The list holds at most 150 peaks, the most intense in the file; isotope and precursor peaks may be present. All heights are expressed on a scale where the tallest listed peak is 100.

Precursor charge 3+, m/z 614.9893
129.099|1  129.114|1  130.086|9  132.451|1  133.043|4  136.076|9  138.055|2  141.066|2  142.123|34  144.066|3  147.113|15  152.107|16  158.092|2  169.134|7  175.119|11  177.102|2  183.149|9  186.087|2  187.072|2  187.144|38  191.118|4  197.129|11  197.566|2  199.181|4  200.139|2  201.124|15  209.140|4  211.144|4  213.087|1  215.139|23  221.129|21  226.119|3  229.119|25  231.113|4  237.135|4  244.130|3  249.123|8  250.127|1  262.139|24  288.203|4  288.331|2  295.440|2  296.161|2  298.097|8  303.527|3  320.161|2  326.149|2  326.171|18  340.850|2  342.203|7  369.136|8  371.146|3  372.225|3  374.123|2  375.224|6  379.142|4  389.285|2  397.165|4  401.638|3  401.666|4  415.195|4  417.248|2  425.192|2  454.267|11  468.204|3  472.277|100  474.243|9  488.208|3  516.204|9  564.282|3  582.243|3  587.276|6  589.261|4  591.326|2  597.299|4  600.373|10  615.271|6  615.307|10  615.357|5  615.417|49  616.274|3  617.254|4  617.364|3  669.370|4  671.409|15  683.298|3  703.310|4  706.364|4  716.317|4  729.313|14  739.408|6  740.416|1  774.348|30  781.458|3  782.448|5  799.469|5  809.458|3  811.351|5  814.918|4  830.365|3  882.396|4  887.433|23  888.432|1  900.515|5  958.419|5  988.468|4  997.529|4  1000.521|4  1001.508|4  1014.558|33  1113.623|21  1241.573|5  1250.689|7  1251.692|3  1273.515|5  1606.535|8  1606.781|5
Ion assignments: y1 +K (147.113), y2 +D (262.139), y3 +L (375.224), y4 +P (472.277), y5 +K (600.373), y6 +A (671.409), y7 +Q (799.469), y8 +T (900.515), y9 +N (1014.558), y10 +V (1113.623), y11 +H (1250.689), y14++ +FAC[Carbamidomethyl] (814.918), b2 +LT (215.139), y1-NH3 (130.086), y2-H2O (244.130), y4-H2O (454.267), y7-H2O (781.458), y7-NH3 (782.448), y9-NH3 (997.529), b2-H2O (197.129), a2 (187.144), int PL-CO (183.149), int AK (200.139), int LD-CO (201.124), int HV-CO (209.140), int PL (211.144), int TF-CO (221.129), int LD (229.119), int TF-H2O (231.113), int HV (237.135), int TF (249.123), int C[Carbamidomethyl]H (298.097), int TFA (320.161), int PLD (326.171), int AC[Carbamidomethyl]H (369.136), int FAC[Carbamidomethyl] (379.142), int C[Carbamidomethyl]HV (397.165), int NTQA (415.195), int AC[Carbamidomethyl]HV (468.204), int FAC[Carbamidomethyl]H (516.204), C(cam) immonium (133.043), int TF iso1 (250.127), y11 iso1 (1251.692)
Suggested sequence: LTFAC[Carbamidomethyl]HVNTQAKPLDK
Match probability: 99%
Modifications: carbamidomethylation on C5
Elemental formula: C81H131N23O24S
Monoisotopic mass: 1841.9458 Da
Order taken from the database: L1-T2, F3-C5

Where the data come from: The sample was taken from Schistosoma mansoni. The sample: material: esophageal fragment; time: adult, 45 days after mouse infection. Digested with trypsin.